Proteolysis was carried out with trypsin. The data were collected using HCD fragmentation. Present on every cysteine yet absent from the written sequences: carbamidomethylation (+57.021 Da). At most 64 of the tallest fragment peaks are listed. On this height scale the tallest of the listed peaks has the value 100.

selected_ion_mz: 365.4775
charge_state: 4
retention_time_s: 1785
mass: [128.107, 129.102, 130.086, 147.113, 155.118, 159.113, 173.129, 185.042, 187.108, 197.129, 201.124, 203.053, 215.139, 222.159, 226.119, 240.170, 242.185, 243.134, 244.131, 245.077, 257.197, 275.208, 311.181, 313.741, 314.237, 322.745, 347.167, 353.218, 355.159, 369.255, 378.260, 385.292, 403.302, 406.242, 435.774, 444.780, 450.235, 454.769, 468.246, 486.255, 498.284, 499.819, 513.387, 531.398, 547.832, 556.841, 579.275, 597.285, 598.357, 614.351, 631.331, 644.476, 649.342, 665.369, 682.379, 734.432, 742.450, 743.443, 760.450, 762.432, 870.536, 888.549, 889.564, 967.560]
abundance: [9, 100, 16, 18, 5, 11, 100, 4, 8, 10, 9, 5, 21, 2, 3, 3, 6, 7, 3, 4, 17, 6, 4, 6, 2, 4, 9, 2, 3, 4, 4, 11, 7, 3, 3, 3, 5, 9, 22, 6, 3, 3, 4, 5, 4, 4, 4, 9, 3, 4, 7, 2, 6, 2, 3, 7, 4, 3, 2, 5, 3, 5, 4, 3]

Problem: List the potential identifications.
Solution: SIEIKDELKKKK (confidence 99%)

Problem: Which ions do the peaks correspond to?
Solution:
m/z 147.11: y1
m/z 275.21: y2
m/z 403.30: y3
m/z 531.40: y4
m/z 644.48: y5
m/z 322.75: y5^2
m/z 888.55: y7
m/z 444.78: y7^2
m/z 201.12: b2
m/z 129.10: y1-18
m/z 130.09: y1-17
m/z 257.20: y2-18
m/z 385.29: y3-18
m/z 513.39: y4-18
m/z 378.26: y6-18^2
m/z 870.54: y7-18
m/z 435.77: y7-18^2
m/z 499.82: y8-18^2
m/z 173.13: a2
m/z 486.26: internal EIKD